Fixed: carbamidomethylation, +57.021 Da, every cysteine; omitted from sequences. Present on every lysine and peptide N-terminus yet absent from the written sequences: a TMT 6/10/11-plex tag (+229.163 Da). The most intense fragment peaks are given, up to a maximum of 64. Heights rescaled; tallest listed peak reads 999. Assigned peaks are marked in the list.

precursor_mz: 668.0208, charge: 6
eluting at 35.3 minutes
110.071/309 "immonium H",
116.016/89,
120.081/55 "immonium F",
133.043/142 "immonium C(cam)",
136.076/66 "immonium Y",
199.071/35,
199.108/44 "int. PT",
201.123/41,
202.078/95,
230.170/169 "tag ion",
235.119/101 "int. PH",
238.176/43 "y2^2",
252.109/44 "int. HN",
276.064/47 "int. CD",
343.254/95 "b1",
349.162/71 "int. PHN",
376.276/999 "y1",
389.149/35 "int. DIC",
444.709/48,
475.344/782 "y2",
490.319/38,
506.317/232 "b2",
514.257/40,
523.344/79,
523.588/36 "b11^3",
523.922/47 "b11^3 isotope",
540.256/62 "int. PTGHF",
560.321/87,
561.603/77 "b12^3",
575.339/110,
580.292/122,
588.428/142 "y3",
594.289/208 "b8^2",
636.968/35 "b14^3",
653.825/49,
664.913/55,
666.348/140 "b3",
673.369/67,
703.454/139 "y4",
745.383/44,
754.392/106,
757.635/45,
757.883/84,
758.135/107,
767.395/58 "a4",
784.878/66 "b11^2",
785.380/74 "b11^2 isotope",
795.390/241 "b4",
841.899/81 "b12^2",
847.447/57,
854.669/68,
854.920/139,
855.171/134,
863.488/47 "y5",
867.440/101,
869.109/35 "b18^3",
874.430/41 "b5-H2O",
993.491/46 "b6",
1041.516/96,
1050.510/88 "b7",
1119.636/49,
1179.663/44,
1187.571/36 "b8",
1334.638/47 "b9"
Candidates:
1. LYCEPTGHFPHNPEPLKEHLGDICDLVK (confidence 99%)
PTMs: only the fixed ones; Molecular formula: C172[13C]12H283N42[15N]3O50S2; Theoretical neutral mass: 4002.0741 Da; Bond coverage: 17 of 27; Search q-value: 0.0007; From protein: Phosphoglucosamine mutase (AOB46_14050, A0A0N0ZUZ3)

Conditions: organism=Chryseobacterium sp. P567. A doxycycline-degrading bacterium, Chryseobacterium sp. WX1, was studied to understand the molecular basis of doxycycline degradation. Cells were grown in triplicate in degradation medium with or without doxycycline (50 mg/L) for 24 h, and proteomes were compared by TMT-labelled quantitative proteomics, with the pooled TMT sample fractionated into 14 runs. Experimental condition: strain: WX1; material: cells; time: 24 h; medium: doxycycline degradation medium. The sample was digested using trypsin. Peptides were fragmented with HCD and the spectra were recorded on Orbitrap Exploris 480.